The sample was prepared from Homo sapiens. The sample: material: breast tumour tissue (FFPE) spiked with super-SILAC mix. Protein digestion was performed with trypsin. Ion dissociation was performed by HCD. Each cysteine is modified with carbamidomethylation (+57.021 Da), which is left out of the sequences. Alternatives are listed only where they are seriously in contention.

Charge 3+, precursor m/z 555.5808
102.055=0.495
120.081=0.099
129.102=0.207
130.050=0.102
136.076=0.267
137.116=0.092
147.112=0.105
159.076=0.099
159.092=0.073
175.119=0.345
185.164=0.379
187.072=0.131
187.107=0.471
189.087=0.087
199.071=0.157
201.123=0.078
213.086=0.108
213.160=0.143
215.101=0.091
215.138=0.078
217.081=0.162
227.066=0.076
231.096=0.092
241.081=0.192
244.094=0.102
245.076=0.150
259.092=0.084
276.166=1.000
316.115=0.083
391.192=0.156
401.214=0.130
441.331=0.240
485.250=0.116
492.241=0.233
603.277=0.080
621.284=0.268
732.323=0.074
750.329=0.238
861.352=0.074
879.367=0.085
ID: VIENADGSEEETDTR
Confidence: 99%
PTMs: none
Calculated monoisotopic mass: 1663.7173 Da
Mass error: +2.0 ppm
Explained intensity: 65%
Cleavages seen: 8 of 14
From protein: Myosin-11 (MYH11, P35749)
Observed mass: 1663.721 Da
Residues whose order the peaks leave open: V1-I2, E3-S8
Matched peaks:
- 175.119: y1
- 276.166: y2
- 391.192: y3
- 492.241: y4
- 621.284: y5
- 750.329: y6
- 879.367: y7
- 213.160: b2
- 603.277: y5-H2O
- 861.352: y7-H2O
- 185.164: a2
- 159.076: internal AD-CO
- 187.072: internal AD
- 189.087: internal SE-CO
- 199.071: internal SE-H2O
- 213.086: internal ET-H2O
- 217.081: internal SE
- 231.096: internal ET
- 241.081: internal EE-H2O
- 244.094: internal EN
- 259.092: internal EE
- 102.055: immonium E